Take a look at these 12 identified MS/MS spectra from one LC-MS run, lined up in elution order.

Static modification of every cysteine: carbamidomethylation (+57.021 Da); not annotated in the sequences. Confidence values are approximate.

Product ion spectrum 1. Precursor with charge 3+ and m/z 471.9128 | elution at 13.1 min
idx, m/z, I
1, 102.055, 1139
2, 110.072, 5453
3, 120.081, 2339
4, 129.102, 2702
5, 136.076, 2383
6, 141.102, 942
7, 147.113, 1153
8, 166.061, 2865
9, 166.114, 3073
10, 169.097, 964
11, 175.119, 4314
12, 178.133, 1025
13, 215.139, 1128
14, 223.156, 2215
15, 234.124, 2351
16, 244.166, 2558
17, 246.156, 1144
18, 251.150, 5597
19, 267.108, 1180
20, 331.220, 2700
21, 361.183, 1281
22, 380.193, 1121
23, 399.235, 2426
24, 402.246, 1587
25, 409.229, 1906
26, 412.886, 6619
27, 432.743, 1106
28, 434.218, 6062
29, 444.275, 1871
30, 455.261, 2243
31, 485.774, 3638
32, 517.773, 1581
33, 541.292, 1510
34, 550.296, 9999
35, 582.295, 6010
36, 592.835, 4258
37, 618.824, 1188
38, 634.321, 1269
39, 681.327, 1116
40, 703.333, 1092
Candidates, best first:
#1 LHELTVM[Oxidation]QDRR (prob. 0.90)
Matched intensity: 51%
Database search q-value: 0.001
Organism: Homo sapiens
Ion assignments:
- 175.119: y1
- 331.220: y2
- 166.114: y2(2+)
- 517.773: y8(2+)
- 582.295: y9(2+)
- 434.218: y10(3+)
- 251.150: b2
- 380.193: b3
- 703.333: y5-H2O
- 485.774: y8-CH4SO(2+)
- 550.296: y9-CH4SO(2+)
- 223.156: a2
- 102.055: E immonium
- 110.072: H immonium

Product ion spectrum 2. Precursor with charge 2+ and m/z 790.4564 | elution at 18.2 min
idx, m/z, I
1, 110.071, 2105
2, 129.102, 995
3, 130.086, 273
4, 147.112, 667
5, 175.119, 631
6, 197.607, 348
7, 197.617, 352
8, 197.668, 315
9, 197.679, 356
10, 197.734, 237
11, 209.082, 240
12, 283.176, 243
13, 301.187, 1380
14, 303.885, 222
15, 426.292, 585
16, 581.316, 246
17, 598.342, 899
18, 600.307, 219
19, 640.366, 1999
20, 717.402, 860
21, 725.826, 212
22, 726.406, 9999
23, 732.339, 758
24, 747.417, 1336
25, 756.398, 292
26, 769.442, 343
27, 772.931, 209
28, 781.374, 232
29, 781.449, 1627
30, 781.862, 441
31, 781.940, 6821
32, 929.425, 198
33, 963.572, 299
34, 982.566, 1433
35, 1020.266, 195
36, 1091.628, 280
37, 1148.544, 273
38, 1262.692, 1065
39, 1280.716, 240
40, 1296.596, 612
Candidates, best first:
#1 LRRGDIIGVQGNPGK (prob. 0.90)
Matched intensity: 50%
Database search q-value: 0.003
Organism: Homo sapiens
Ion assignments:
- 147.112: y1
- 301.187: y3
- 600.307: y6
- 756.398: y8
- 982.566: y10
- 426.292: b3
- 598.342: b5
- 640.366: b12(2+)
- 717.402: b14(2+)
- 129.102: y1-H2O
- 130.086: y1-NH3
- 283.176: y3-H2O
- 581.316: b5-NH3
- 963.572: b9-NH3
- 1091.628: b10-NH3
- 1262.692: b12-NH3
- 781.449: precursor-H2O(2+)
- 781.940: precursor-NH3(2+)

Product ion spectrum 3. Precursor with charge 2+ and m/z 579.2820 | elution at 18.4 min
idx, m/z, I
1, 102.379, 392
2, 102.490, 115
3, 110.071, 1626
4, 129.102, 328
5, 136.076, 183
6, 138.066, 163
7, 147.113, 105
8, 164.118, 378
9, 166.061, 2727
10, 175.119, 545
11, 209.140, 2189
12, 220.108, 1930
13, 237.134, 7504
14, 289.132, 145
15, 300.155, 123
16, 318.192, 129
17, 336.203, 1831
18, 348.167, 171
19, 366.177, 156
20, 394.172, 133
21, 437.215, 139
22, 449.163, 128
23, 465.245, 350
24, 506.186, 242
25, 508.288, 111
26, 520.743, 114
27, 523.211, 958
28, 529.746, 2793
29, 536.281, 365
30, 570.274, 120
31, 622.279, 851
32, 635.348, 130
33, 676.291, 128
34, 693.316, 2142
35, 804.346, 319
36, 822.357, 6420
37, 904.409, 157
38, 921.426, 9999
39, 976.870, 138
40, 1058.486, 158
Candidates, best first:
#1 VHVEAVGCMR (prob. 0.99)
Matched intensity: 86%
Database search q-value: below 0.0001
Organism: Homo sapiens
Ion assignments:
- 175.119: y1
- 523.211: y4
- 622.279: y5
- 693.316: y6
- 822.357: y7
- 921.426: y8
- 1058.486: y9
- 529.746: y9(2+)
- 237.134: b2
- 336.203: b3
- 465.245: b4
- 536.281: b5
- 635.348: b6
- 289.132: y2-NH3
- 449.163: y3-NH3
- 506.186: y4-NH3
- 676.291: y6-NH3
- 804.346: y7-H2O
- 520.743: y9-H2O(2+)
- 318.192: b3-H2O
- 209.140: a2
- 508.288: a5
- 570.274: precursor-H2O(2+)
- 300.155: int. VEA
- 348.167: int. HVE-H2O
- 366.177: int. HVE
- 437.215: int. HVEA
- 110.071: H immonium

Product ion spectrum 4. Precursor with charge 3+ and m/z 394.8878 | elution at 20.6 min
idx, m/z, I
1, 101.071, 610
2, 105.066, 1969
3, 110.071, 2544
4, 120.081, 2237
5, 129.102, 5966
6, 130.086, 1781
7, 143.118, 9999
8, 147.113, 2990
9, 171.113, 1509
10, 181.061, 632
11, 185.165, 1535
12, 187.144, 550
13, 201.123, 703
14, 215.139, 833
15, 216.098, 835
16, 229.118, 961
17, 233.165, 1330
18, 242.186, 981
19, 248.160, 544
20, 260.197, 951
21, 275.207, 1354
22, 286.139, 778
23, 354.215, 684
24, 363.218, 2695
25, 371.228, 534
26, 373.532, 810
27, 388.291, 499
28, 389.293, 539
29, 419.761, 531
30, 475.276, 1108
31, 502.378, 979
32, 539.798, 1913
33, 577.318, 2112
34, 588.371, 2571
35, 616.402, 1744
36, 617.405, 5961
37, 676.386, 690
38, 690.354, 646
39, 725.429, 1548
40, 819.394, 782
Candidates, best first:
#1 SQEIHSLQLK (prob. 0.99)
Matched intensity: 42%
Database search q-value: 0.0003
Organism: Homo sapiens
Ion assignments:
- 147.113: y1
- 260.197: y2
- 588.371: y5
- 725.429: y6
- 363.218: y6(2+)
- 419.761: y7(2+)
- 216.098: b2
- 129.102: y1-H2O
- 130.086: y1-NH3
- 242.186: y2-H2O
- 371.228: y3-NH3
- 354.215: y6-H2O(2+)
- 475.276: y8-H2O(2+)
- 539.798: y9-NH3(2+)
- 101.071: Q immonium
- 110.071: H immonium

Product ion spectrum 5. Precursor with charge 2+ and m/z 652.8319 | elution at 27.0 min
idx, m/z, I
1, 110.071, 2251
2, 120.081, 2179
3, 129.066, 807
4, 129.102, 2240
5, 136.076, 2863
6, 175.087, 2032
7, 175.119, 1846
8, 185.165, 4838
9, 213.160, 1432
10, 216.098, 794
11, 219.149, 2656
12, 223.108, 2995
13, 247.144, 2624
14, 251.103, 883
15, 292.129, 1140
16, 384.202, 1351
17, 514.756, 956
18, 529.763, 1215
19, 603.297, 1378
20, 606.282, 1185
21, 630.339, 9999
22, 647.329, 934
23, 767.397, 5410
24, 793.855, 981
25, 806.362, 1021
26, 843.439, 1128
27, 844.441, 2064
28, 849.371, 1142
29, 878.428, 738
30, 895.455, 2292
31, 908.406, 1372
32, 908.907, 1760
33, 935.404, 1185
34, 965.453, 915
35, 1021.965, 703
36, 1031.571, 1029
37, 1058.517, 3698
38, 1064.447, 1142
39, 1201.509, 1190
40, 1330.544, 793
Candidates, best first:
#1 VFYQHPNLMR (prob. 0.99)
Matched intensity: 54%
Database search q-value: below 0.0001
Ion assignments:
- 175.119: y1
- 630.339: y5
- 767.397: y6
- 384.202: y6(2+)
- 895.455: y7
- 1058.517: y8
- 529.763: y8(2+)
- 603.297: y9(2+)
- 247.144: b2
- 878.428: y7-NH3
- 219.149: a2
- 292.129: int. YQ
- 110.071: H immonium
- 120.081: F immonium
- 136.076: Y immonium

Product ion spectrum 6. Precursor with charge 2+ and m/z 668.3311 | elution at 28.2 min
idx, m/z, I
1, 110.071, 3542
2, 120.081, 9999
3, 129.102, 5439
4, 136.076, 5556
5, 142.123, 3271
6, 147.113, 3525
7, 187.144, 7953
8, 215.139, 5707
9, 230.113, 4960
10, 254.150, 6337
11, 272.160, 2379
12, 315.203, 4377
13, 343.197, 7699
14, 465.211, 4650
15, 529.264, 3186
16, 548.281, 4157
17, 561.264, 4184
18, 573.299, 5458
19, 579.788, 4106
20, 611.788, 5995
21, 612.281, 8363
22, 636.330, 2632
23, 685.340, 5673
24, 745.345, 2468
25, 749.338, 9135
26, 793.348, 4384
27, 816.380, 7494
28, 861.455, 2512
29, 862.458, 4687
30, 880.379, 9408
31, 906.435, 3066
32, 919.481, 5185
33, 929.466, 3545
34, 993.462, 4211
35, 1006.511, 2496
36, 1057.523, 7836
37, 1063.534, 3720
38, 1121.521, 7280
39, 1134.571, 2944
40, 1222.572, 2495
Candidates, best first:
#1 LTGAIMHFGNM[Oxidation]K (prob. 0.95)
Matched intensity: 77%
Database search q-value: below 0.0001
Ion assignments:
- 147.113: y1
- 465.211: y4
- 612.281: y5
- 749.338: y6
- 880.379: y7
- 993.462: y8
- 1121.521: y10
- 561.264: y10(2+)
- 1222.572: y11
- 611.788: y11(2+)
- 215.139: b2
- 272.160: b3
- 343.197: b4
- 129.102: y1-H2O
- 548.281: y5-CH4SO
- 685.340: y6-CH4SO
- 816.380: y7-CH4SO
- 929.466: y8-CH4SO
- 1057.523: y10-CH4SO
- 529.264: y10-CH4SO(2+)
- 579.788: y11-CH4SO(2+)
- 254.150: b3-H2O
- 187.144: a2
- 315.203: a4
- 636.330: precursor-CH4SO(2+)
- 230.113: int. TGA
- 110.071: H immonium
- 120.081: F immonium

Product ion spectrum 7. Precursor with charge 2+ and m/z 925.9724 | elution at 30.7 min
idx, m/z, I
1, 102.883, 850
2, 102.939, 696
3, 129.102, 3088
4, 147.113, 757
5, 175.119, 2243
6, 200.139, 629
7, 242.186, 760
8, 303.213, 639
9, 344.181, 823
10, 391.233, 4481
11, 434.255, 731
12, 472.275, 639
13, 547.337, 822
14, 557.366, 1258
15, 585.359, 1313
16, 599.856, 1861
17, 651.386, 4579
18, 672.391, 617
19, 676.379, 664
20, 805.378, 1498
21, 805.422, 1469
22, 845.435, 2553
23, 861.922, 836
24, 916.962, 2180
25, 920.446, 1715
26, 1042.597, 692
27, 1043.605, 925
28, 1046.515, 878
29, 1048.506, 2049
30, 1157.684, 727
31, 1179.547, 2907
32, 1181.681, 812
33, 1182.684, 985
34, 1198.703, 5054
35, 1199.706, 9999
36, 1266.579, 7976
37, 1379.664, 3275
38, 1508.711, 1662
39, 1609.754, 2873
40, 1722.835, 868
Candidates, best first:
#1 KLTELSMQDEELMKR (prob. 0.99)
Matched intensity: 51%
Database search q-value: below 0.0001
Organism: Homo sapiens
Ion assignments:
- 175.119: y1
- 303.213: y2
- 434.255: y3
- 547.337: y4
- 676.379: y5
- 805.422: y6
- 920.446: y7
- 1048.506: y8
- 1179.547: y9
- 1266.579: y10
- 1379.664: y11
- 1508.711: y12
- 1609.754: y13
- 805.378: y13(2+)
- 1722.835: y14
- 861.922: y14(2+)
- 242.186: b2
- 472.275: b4
- 585.359: b5
- 672.391: b6
- 1046.515: b9
- 557.366: a5
- 916.962: precursor-H2O(2+)
- 344.181: int. LTE

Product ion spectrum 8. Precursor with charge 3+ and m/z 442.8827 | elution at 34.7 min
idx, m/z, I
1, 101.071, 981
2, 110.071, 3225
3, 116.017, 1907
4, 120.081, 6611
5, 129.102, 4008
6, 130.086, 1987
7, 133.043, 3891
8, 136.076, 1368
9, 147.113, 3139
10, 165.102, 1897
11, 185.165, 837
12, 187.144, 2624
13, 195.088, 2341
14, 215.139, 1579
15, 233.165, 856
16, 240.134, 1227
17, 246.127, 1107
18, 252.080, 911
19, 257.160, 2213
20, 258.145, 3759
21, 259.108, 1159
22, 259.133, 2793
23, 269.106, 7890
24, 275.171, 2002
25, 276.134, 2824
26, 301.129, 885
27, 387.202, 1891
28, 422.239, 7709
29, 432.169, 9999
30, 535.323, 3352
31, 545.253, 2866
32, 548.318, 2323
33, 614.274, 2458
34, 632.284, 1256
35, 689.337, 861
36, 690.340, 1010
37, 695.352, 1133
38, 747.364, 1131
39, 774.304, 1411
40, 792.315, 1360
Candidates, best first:
#1 MHYISCIFQK (prob. 0.99)
Matched intensity: 74%
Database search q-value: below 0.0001
Organism: Homo sapiens
Ion assignments:
- 147.113: y1
- 275.171: y2
- 422.239: y3
- 535.323: y4
- 695.352: y5
- 269.106: b2
- 432.169: b3
- 545.253: b4
- 632.284: b5
- 792.315: b6
- 129.102: y1-H2O
- 130.086: y1-NH3
- 257.160: y2-H2O
- 258.145: y2-NH3
- 614.274: b5-H2O
- 774.304: b6-H2O
- 276.134: int. FQ
- 301.129: int. HY
- 101.071: Q immonium
- 110.071: H immonium
- 120.081: F immonium
- 133.043: C(cam) immonium
- 136.076: Y immonium

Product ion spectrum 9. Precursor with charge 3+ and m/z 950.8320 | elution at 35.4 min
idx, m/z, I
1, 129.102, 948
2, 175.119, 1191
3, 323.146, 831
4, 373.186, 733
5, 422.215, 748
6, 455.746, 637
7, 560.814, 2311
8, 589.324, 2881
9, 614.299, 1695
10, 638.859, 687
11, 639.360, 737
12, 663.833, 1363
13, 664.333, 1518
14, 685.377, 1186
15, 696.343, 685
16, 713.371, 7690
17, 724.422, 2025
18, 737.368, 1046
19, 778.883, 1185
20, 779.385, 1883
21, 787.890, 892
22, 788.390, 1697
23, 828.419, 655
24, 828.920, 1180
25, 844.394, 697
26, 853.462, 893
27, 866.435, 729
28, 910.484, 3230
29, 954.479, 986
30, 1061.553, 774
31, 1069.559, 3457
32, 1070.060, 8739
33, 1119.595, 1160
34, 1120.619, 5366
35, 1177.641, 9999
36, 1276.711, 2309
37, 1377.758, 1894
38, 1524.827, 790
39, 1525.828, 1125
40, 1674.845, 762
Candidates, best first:
#1 YKGQHVPGSPFQFTVGPLGEGGAHKVR (prob. 0.90)
Matched intensity: 80%
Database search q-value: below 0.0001
Organism: Homo sapiens
Ion assignments:
- 175.119: y1
- 724.422: y7
- 853.462: y8
- 910.484: y9
- 455.746: y9(2+)
- 1120.619: y11
- 560.814: y11(2+)
- 1177.641: y12
- 589.324: y12(2+)
- 1276.711: y13
- 638.859: y13(2+)
- 1377.758: y14
- 1524.827: y15
- 1069.559: y21(2+)
- 614.299: b5
- 713.371: b6
- 954.479: b9
- 663.833: b12(2+)
- 737.368: b13(2+)
- 787.890: b14(2+)
- 696.343: b6-NH3
- 778.883: b14-H2O(2+)
- 828.419: b15-H2O(2+)
- 685.377: a6
- 323.146: int. GQH
- 373.186: int. PFQ
- 422.215: int. GQHV
- 639.360: y13(2+) isotope
- 664.333: b12(2+) isotope
- 779.385: b14-H2O(2+) isotope
- 828.920: b15-H2O(2+) isotope
- 1525.828: y15 isotope

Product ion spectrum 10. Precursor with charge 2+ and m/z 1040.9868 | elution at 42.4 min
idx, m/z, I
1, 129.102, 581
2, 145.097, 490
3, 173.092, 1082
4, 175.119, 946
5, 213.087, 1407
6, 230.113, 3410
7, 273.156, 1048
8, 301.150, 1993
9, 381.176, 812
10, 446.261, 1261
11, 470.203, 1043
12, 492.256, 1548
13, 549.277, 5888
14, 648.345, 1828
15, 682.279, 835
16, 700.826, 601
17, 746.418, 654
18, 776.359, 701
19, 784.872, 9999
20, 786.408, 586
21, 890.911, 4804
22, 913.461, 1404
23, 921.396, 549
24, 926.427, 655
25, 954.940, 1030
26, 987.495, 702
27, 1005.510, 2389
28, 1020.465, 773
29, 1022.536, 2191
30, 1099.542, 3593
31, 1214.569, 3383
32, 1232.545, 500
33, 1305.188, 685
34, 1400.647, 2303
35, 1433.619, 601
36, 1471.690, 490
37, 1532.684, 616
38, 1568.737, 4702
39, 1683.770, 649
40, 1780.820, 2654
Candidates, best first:
#1 TAGAPDPAWDWQHVGPGYR (prob. 0.99)
Matched intensity: 85%
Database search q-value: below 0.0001
Organism: Homo sapiens
Ion assignments:
- 175.119: y1
- 492.256: y4
- 549.277: y5
- 648.345: y6
- 913.461: y8
- 1099.542: y9
- 1214.569: y10
- 1400.647: y11
- 700.826: y11(2+)
- 1471.690: y12
- 1568.737: y13
- 784.872: y13(2+)
- 1683.770: y14
- 1780.820: y15
- 890.911: y15(2+)
- 926.427: y16(2+)
- 954.940: y17(2+)
- 173.092: b2
- 230.113: b3
- 301.150: b4
- 1433.619: b13
- 1532.684: b14
- 776.359: y13-NH3(2+)
- 145.097: a2
- 273.156: a4
- 213.087: int. PD
- 381.176: int. APDP
- 470.203: int. DPAW
- 682.279: int. PDPAWD

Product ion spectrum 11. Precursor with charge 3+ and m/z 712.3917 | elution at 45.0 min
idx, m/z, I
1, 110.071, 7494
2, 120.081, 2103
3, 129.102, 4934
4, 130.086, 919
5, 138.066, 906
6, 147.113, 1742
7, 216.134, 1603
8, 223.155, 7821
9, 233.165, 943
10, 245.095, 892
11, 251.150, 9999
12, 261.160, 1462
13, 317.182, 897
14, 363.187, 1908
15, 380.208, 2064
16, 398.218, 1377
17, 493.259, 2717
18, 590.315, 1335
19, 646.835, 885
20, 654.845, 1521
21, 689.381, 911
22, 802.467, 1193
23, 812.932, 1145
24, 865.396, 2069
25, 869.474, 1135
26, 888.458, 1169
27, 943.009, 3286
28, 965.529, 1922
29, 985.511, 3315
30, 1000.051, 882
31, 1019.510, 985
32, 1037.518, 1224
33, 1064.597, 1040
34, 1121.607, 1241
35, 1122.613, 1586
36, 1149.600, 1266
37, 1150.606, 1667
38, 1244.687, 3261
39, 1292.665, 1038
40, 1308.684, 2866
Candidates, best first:
#1 HLFLTSKPM[Oxidation]VYLVNLSEK (prob. 0.99)
Matched intensity: 76%
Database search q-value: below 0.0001
Organism: Homo sapiens
Ion assignments:
- 147.113: y1
- 363.187: y3
- 590.315: y5
- 689.381: y6
- 802.467: y7
- 965.529: y8
- 1064.597: y9
- 1308.684: y11
- 654.845: y11(2+)
- 812.932: y14(2+)
- 869.474: y15(2+)
- 943.009: y16(2+)
- 251.150: b2
- 398.218: b3
- 129.102: y1-H2O
- 130.086: y1-NH3
- 1244.687: y11-CH4SO
- 380.208: b3-H2O
- 223.155: a2
- 216.134: int. SK
- 233.165: int. LF-CO
- 245.095: int. PM[Oxidation]
- 261.160: int. LF
- 317.182: int. TSK
- 110.071: H immonium
- 120.081: F immonium

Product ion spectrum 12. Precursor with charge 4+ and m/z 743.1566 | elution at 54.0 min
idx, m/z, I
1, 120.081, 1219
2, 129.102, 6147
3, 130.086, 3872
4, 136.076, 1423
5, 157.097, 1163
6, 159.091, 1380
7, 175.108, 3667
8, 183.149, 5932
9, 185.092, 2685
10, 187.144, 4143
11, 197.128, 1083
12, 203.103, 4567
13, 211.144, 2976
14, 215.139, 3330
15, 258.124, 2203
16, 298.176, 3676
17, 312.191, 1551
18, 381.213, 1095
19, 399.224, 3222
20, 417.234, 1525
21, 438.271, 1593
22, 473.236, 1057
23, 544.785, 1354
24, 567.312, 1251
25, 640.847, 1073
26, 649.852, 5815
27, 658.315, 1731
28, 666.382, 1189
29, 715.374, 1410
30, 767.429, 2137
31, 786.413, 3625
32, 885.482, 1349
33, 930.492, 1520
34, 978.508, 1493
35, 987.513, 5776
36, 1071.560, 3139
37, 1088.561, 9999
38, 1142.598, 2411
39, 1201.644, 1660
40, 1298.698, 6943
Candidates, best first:
#1 TTITIAWVKPLFDGGAPITGYTVEYKK (prob. 0.99)
Matched intensity: 87%
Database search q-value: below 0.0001
Organism: Homo sapiens
Ion assignments:
- 438.271: y3
- 567.312: y4
- 666.382: y5
- 767.429: y6
- 930.492: y7
- 987.513: y8
- 1088.561: y9
- 544.785: y9(2+)
- 1201.644: y10
- 1298.698: y11
- 649.852: y11(2+)
- 978.508: y18(2+)
- 885.482: y24(3+)
- 203.103: b2
- 417.234: b4
- 129.102: y1-H2O
- 130.086: y1-NH3
- 640.847: y11-H2O(2+)
- 185.092: b2-H2O
- 298.176: b3-H2O
- 399.224: b4-H2O
- 175.108: a2
- 183.149: int. PL-CO
- 187.144: int. TI-CO
- 197.128: int. TI-H2O
- 211.144: int. PL
- 215.139: int. TI
- 258.124: int. AW
- 312.191: int. PIT
- 473.236: int. PLFD
- 120.081: F immonium
- 136.076: Y immonium
- 159.091: W immonium

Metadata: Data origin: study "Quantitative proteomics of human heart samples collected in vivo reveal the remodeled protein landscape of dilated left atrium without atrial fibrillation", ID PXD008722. The material is from Homo sapiens. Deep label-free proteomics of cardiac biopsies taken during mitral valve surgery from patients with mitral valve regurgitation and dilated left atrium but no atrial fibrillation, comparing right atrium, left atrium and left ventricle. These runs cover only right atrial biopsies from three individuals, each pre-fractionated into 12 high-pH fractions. Sample details: material: right atrium biopsy; clinical group: mitral valve regurgitation; fraction: 6. Peptides were generated by digestion with trypsin. Spectra from Q Exactive, fragmentation method HCD.